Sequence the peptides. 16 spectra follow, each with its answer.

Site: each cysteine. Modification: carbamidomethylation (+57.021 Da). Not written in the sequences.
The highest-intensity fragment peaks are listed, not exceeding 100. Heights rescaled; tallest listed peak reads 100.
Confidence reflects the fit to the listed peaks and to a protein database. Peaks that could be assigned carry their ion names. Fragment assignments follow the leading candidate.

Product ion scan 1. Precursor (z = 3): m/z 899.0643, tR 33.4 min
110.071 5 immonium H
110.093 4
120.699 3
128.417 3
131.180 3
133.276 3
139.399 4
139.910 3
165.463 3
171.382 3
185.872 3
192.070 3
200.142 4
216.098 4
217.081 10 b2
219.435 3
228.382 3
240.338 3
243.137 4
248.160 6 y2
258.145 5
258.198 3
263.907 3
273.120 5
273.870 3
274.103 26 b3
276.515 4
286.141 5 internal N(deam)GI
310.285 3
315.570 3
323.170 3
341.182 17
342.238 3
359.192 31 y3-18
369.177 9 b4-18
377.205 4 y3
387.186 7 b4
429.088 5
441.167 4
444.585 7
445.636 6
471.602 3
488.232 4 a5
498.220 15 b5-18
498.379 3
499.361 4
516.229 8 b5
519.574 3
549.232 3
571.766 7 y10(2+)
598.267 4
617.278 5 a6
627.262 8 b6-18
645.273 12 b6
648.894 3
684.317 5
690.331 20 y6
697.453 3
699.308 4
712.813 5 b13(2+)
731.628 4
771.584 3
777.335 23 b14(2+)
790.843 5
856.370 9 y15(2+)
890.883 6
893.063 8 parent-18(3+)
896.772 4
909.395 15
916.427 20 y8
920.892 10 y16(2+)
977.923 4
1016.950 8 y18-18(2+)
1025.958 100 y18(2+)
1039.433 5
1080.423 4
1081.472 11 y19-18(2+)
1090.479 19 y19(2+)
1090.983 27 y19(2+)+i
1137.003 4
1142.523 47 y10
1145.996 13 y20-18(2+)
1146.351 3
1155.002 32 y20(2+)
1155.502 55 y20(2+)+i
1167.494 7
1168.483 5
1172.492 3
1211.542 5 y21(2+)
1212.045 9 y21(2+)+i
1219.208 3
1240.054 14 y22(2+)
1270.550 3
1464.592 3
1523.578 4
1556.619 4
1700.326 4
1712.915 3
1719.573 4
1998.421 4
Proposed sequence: TN(deam)GIEEPLEESSHEPEPEPESETK
Confidence: 99%
Runners-up: none found
Modified residues: deamidation on N2 | Share of listed intensity explained: 69%

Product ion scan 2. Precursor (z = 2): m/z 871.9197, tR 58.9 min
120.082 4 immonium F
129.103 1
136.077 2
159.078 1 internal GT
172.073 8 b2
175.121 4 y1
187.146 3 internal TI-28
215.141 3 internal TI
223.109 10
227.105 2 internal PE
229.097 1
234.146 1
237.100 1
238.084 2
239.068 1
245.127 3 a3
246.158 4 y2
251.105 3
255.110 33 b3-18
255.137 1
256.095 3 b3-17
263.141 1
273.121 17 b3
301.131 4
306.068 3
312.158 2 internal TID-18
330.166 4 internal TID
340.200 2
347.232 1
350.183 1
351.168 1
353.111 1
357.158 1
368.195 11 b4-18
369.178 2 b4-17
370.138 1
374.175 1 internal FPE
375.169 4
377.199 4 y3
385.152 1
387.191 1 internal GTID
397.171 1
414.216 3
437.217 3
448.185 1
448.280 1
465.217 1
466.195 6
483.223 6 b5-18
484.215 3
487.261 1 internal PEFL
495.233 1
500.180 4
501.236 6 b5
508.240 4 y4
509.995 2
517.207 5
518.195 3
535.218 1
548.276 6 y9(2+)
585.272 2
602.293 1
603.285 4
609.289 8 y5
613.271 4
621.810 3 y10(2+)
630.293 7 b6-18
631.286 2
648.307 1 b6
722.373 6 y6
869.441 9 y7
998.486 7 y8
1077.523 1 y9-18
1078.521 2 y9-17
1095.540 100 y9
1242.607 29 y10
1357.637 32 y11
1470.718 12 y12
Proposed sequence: NGTIDFPEFLTMMAR
Confidence: 99%
Runners-up: none found
Modified residues: none | Share of listed intensity explained: 78%

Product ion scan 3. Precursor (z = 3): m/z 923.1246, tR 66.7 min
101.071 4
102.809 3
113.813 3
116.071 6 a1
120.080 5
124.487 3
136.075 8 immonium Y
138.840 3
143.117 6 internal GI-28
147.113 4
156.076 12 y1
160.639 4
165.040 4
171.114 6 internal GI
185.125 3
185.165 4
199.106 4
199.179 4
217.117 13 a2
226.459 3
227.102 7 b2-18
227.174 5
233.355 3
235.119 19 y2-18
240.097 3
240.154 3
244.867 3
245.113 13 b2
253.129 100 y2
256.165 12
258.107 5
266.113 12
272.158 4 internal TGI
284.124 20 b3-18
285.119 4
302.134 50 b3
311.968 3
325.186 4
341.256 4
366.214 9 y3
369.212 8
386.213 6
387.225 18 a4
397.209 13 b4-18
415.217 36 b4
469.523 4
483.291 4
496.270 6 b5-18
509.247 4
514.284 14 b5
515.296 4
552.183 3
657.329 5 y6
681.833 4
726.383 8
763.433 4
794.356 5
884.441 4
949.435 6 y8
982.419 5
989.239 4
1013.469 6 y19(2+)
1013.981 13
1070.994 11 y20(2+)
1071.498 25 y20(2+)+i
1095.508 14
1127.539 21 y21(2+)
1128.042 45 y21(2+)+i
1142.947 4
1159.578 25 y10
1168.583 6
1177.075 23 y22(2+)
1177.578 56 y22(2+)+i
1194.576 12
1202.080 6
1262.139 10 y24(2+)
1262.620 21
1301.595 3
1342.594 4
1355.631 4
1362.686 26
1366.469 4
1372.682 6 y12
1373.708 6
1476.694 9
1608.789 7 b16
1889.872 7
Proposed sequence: (ac)-TTGIVLDSGDGVTHNVPIYEGYALPH
Confidence: 99%
Runners-up: none found
Modified residues: acetylation on the N-terminus | Share of listed intensity explained: 65%

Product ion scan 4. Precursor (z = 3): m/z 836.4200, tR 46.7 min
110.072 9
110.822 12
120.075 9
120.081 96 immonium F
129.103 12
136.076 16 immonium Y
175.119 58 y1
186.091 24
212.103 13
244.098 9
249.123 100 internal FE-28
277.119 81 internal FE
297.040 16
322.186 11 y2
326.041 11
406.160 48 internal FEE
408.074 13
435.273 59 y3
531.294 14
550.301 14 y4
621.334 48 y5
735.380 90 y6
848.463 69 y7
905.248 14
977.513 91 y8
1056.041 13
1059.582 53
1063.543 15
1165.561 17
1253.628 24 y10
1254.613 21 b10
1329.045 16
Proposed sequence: (carb)-DFYTSITRARFEELNADLFR
Confidence: 90%
Runners-up: none found
Modified residues: carbamylation on the N-terminus | Share of listed intensity explained: 75%

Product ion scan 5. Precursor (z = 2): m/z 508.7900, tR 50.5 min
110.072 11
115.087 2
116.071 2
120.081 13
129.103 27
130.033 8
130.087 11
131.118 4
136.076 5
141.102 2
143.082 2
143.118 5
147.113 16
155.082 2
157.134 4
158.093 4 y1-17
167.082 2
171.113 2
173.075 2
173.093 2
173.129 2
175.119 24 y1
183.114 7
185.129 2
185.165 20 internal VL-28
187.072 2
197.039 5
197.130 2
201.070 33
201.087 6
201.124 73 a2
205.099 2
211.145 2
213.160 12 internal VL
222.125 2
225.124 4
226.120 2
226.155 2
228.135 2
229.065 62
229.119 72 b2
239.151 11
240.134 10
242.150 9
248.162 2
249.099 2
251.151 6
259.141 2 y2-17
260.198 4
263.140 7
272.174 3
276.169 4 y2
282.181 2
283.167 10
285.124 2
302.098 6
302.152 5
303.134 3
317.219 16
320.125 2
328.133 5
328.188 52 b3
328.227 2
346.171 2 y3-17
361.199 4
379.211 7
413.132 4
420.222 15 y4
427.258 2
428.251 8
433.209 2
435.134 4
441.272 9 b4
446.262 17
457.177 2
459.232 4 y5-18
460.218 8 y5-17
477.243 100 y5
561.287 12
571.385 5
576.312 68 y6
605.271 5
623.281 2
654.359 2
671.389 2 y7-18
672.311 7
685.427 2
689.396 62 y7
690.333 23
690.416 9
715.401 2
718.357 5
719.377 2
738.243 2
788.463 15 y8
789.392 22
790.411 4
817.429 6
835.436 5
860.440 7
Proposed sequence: EVVLVGGSTR
Confidence: 99%
Runners-up: none found
Modified residues: none | Share of listed intensity explained: 51%

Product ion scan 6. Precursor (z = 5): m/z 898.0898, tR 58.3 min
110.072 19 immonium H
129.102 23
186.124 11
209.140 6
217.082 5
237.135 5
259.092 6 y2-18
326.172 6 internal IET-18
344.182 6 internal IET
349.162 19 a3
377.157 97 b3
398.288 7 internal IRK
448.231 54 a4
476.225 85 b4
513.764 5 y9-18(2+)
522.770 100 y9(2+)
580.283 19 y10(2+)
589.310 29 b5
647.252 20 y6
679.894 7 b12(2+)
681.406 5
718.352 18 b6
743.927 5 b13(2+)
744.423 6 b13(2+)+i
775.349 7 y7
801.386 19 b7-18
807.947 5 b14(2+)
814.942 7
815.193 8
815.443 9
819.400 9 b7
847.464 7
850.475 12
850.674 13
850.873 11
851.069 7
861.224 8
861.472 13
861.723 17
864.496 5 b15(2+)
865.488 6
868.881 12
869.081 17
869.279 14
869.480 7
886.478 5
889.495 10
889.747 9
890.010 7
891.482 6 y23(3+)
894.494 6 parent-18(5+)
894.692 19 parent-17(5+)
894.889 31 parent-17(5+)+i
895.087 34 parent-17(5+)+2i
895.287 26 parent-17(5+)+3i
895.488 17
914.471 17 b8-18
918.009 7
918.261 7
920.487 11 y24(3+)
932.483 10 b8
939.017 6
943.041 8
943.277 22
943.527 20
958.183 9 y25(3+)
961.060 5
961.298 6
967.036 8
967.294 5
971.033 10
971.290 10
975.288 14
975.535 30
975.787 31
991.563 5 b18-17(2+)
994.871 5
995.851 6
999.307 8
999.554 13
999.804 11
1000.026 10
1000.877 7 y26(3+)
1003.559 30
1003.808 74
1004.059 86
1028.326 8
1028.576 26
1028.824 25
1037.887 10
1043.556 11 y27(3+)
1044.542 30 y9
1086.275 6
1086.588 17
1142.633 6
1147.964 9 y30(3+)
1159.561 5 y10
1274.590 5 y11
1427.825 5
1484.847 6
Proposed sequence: (pyro)-QQHVIETLIGKKQQISLATQMVRMILKIDDIRKPGESEE
Confidence: 90%
Runners-up: none found
Modified residues: cyclisation to pyroglutamate on the N-terminus | Share of listed intensity explained: 50%

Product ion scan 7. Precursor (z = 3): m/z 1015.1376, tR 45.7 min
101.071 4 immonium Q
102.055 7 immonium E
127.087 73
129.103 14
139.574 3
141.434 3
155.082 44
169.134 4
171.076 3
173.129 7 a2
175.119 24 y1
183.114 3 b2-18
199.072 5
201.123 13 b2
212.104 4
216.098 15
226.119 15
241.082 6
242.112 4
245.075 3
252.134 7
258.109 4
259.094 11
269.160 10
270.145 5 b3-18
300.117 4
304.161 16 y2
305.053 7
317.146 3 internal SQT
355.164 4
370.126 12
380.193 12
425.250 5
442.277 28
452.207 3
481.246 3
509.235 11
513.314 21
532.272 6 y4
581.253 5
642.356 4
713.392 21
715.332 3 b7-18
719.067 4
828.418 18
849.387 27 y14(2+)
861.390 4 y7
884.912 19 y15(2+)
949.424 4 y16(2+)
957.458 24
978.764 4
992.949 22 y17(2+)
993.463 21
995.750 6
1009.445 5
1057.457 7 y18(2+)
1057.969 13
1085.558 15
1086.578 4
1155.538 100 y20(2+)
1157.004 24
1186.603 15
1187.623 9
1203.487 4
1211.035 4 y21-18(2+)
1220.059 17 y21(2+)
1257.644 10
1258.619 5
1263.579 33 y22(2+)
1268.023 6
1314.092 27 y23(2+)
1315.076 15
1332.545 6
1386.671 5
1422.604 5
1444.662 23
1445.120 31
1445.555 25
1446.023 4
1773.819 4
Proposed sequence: LSSQTSEPVESEAPPREPMEAEEVEER as its M+1 isotope
Confidence: 90%
Runners-up: none found
Modified residues: none | Share of listed intensity explained: 35%

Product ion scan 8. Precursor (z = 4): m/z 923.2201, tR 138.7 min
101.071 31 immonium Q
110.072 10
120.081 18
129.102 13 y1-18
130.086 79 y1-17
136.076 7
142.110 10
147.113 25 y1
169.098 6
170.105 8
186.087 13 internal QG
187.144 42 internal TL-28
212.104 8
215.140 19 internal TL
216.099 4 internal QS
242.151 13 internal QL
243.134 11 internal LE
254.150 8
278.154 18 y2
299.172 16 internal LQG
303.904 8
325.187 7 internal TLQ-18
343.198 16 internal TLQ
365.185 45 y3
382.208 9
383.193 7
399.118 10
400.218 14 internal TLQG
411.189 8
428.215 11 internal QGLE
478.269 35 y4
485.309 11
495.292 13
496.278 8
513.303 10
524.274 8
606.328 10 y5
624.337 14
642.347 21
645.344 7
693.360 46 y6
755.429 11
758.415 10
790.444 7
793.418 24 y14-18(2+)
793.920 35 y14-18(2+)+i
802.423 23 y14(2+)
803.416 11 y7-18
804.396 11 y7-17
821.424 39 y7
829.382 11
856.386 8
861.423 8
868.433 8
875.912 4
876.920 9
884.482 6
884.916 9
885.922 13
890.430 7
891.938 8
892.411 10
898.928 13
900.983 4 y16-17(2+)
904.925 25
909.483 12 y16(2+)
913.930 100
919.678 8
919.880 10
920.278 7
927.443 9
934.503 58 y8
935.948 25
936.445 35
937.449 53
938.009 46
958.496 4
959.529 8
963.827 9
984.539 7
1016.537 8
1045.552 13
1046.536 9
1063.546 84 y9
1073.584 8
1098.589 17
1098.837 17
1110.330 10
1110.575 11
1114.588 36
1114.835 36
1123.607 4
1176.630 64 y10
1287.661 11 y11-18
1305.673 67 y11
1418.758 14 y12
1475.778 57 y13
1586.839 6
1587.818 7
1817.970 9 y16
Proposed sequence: (carb)-EQLQMSRSEVTDLRRTLQGLEIELQSQLSMK
Confidence: 90%
Runners-up: none found
Modified residues: carbamylation on the N-terminus | Share of listed intensity explained: 53%

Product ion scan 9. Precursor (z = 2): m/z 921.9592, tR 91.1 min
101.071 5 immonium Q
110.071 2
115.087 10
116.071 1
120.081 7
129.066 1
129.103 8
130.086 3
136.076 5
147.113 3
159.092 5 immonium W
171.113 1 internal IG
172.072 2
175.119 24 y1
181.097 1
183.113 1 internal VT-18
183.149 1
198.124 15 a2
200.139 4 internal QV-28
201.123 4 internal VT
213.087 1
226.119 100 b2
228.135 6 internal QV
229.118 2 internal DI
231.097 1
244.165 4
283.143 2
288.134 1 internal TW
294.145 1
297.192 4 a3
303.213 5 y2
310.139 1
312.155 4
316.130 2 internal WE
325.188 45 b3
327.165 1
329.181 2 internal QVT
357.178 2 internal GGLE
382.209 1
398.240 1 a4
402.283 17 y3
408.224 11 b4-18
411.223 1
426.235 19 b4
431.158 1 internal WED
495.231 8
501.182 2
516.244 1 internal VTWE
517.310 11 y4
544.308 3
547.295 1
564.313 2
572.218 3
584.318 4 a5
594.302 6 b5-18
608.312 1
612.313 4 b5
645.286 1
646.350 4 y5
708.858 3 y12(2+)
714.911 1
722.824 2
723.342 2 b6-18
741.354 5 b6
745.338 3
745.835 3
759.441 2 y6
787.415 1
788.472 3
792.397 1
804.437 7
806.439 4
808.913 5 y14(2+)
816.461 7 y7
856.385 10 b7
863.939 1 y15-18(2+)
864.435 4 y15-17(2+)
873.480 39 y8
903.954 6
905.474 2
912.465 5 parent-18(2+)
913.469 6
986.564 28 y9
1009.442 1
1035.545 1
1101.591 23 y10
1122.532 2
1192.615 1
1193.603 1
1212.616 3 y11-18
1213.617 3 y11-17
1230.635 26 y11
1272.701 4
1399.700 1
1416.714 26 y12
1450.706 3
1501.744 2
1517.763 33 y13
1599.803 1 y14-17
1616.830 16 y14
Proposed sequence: PQVTWEDIGGLEDVKR as its M+1 isotope
Confidence: 90%
Runners-up: none found
Modified residues: none | Share of listed intensity explained: 80%

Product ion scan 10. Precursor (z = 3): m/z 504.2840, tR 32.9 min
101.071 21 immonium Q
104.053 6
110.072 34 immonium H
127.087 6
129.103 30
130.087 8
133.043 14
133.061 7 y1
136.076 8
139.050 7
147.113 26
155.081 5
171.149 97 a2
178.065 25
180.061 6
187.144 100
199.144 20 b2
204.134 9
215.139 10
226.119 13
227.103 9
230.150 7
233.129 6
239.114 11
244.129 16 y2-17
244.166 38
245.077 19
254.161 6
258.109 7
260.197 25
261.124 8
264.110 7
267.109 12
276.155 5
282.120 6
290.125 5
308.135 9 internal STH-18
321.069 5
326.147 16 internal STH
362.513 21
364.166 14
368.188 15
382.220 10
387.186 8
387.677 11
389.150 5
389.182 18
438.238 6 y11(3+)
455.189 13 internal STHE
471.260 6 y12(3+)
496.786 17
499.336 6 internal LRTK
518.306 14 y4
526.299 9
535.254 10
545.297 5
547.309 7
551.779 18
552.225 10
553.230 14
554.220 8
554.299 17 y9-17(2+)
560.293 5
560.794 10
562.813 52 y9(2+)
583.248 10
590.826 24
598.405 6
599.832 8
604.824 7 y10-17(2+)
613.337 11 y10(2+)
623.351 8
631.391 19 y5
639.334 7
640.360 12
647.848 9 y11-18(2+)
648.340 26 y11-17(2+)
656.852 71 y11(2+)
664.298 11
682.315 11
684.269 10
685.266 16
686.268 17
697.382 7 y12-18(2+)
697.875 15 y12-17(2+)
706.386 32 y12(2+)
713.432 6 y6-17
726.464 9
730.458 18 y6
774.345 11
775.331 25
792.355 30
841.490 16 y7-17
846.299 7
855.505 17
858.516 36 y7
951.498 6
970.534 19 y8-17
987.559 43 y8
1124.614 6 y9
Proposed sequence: VVSTHEQVLRTKN
Confidence: 99%
Runners-up: none found
Modified residues: none | Share of listed intensity explained: 42%

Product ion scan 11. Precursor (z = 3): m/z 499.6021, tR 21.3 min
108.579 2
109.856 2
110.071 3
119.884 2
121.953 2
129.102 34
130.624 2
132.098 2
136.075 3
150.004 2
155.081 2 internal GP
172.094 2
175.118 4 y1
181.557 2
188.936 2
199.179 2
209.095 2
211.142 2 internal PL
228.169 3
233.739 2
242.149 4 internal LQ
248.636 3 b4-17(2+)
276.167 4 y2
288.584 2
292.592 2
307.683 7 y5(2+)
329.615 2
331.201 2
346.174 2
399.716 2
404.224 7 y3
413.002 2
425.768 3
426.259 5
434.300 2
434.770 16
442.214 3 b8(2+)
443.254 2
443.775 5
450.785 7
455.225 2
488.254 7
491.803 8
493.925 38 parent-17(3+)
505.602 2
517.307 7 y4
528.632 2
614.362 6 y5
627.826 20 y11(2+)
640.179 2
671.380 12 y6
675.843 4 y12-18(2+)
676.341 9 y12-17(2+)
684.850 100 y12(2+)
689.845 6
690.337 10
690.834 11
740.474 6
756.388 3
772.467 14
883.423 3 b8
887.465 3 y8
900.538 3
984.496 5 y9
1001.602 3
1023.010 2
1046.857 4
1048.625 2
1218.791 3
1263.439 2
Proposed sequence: KNNRPSEGPLQTR
Confidence: 99%
Runners-up: none found
Modified residues: none | Share of listed intensity explained: 53%

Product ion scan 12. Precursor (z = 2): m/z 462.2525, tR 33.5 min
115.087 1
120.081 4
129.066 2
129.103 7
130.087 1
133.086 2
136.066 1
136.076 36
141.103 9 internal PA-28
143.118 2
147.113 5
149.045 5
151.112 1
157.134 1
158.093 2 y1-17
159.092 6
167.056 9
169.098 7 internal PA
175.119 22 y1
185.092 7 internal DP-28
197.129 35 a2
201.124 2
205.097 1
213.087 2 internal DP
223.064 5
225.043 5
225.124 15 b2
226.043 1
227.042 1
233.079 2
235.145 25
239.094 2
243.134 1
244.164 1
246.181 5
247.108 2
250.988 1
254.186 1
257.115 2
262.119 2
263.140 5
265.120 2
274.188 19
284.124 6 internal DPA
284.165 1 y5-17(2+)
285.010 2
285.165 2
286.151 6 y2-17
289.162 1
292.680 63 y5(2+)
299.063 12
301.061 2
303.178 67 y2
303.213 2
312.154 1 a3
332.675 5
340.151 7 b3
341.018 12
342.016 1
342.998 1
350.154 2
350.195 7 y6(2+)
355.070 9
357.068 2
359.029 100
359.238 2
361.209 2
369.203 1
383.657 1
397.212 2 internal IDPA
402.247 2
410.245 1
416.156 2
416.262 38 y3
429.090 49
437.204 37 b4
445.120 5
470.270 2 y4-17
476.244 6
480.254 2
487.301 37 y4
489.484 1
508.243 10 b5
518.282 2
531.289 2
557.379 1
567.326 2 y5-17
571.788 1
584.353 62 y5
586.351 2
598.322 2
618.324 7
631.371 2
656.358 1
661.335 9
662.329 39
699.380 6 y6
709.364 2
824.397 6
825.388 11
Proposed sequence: (pyro)-QIDPAIQR
Confidence: 99%
Runners-up: none found
Modified residues: cyclisation to pyroglutamate on the N-terminus | Share of listed intensity explained: 49%

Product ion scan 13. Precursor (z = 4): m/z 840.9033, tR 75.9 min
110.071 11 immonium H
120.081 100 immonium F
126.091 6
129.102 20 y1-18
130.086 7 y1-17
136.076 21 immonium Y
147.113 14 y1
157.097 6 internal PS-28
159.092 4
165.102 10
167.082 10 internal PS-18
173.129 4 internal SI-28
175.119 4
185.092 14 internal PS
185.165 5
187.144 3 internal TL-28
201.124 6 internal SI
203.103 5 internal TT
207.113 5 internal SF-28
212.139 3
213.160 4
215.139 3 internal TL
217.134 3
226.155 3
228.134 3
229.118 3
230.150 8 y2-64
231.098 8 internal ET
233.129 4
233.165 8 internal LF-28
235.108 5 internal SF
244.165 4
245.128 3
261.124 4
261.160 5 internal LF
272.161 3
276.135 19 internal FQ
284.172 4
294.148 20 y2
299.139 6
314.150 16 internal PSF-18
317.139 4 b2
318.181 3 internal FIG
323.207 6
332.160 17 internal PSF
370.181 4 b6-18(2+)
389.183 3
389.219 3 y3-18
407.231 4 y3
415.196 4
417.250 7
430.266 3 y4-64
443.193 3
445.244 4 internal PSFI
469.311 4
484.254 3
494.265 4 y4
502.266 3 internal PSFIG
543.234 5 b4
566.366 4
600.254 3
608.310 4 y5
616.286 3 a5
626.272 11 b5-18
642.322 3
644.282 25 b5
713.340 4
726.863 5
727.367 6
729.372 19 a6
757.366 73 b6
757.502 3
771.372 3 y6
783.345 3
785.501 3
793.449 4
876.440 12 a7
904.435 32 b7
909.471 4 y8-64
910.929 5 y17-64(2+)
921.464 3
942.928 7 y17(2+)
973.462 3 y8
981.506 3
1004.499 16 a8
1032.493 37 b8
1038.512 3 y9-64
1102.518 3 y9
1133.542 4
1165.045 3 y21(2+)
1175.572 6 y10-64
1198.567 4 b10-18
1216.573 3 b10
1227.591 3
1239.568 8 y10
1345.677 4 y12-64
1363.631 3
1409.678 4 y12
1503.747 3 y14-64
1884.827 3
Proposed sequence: RCPETLFQPSFIGMESAGIHETTYNSIM(ox)K
Confidence: 99%
Runners-up: none found
Modified residues: oxidation on M28 | Share of listed intensity explained: 81%

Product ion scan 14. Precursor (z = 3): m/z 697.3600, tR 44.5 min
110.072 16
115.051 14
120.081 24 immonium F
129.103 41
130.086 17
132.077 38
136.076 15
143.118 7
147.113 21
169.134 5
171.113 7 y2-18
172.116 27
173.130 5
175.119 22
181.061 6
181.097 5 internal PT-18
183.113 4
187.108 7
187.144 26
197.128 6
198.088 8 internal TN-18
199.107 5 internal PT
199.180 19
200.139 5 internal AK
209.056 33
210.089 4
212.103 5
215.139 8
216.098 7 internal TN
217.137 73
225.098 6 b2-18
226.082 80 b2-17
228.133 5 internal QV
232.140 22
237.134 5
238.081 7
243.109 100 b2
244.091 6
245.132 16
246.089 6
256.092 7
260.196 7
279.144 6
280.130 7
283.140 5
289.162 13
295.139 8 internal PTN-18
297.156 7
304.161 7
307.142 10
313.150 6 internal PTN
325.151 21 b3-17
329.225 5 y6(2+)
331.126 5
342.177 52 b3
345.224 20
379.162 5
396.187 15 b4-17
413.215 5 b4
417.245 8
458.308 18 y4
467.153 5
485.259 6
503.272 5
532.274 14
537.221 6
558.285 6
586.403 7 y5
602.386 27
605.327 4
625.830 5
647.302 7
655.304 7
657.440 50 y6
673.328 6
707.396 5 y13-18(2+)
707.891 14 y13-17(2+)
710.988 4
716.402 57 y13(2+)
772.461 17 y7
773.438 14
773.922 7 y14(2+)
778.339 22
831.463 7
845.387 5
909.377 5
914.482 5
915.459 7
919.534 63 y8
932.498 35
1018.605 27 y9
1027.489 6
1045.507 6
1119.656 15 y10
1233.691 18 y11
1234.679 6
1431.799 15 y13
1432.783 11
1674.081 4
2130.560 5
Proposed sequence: NQVAMN(deam)PTNTVFDAKRLIG
Confidence: 98%
Runners-up: none found
Modified residues: deamidation on N6 | Share of listed intensity explained: 45%

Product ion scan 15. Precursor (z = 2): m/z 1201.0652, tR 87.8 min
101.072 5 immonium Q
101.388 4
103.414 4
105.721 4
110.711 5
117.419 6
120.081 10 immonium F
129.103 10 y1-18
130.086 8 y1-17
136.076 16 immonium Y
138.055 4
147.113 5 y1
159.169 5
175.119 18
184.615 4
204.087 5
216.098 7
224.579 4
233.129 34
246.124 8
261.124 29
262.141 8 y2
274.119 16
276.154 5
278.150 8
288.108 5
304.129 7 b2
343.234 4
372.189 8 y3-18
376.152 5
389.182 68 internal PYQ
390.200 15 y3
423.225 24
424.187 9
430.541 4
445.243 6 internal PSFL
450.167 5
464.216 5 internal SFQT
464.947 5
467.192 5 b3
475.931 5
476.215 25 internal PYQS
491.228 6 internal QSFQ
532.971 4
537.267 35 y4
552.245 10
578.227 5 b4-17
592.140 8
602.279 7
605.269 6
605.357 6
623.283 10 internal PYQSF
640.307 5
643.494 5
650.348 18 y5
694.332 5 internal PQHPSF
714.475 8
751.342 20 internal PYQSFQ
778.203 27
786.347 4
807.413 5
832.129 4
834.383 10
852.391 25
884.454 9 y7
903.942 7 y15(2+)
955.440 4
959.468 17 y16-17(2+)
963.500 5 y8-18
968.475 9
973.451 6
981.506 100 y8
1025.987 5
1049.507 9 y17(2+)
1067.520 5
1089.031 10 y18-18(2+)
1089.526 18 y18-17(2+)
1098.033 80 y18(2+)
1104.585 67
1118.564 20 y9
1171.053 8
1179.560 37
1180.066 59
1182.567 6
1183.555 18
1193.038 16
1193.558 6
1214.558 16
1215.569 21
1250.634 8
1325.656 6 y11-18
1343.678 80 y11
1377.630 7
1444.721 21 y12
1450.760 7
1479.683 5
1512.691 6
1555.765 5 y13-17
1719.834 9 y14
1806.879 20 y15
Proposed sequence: (carb)-YPYQSFQTPQHPSFLFQDK
Confidence: 99%
Runners-up: none found
Modified residues: carbamylation on the N-terminus | Share of listed intensity explained: 51%

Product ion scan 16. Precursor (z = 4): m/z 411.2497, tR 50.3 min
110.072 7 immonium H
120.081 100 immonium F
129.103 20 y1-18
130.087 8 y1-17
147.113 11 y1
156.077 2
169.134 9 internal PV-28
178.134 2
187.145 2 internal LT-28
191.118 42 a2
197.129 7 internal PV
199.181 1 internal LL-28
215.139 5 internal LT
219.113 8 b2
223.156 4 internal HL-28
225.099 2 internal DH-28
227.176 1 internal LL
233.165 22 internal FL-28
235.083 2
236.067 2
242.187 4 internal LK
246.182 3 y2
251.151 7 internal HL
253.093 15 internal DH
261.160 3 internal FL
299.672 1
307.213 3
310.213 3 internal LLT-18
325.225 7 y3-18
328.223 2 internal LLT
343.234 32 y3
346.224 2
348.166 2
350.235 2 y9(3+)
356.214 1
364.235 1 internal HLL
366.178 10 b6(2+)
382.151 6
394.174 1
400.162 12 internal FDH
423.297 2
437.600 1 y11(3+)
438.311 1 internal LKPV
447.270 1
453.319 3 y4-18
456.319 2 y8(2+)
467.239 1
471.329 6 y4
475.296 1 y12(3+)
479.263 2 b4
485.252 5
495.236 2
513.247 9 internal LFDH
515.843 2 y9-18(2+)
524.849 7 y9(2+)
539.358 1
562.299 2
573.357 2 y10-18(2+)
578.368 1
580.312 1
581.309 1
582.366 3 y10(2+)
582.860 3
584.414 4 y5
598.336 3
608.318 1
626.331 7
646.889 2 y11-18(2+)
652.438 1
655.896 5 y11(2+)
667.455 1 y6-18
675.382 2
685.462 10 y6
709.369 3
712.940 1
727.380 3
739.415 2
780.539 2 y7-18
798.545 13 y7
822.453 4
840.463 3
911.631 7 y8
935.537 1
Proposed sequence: AFLFDHLLTLKPVK
Confidence: 99%
Runners-up: none found
Modified residues: none | Share of listed intensity explained: 84%

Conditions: Sample origin: Homo sapiens. Precursor fragmentation: HCD.